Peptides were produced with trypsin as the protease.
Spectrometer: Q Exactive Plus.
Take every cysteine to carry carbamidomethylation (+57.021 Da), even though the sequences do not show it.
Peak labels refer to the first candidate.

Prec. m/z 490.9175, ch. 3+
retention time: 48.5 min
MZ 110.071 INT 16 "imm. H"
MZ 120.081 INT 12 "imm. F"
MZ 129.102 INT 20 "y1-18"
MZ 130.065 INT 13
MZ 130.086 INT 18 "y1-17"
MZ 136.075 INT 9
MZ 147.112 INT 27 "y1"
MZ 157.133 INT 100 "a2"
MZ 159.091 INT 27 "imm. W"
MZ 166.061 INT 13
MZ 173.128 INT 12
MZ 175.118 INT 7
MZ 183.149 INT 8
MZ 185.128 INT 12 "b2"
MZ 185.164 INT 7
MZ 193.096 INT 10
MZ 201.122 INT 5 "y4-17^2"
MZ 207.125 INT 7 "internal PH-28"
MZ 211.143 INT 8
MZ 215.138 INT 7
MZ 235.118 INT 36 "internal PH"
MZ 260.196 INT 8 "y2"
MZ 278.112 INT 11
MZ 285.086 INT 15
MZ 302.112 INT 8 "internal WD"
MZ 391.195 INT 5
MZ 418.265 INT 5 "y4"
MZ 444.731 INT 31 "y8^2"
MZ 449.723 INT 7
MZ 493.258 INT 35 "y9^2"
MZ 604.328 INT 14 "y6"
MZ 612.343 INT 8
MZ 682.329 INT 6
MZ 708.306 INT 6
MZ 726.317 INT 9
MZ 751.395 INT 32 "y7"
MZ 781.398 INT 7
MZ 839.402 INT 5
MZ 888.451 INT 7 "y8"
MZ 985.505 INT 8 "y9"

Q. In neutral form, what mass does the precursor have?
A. The value is 1469.731 Da, the product of (m/z − 1.00728) and 3.

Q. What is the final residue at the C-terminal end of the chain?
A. The residue is lysine (K).

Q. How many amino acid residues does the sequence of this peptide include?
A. Residues: 13.

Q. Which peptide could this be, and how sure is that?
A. AIWDPHFGESAIK
Estimated probability: 99%
Other contenders: nothing close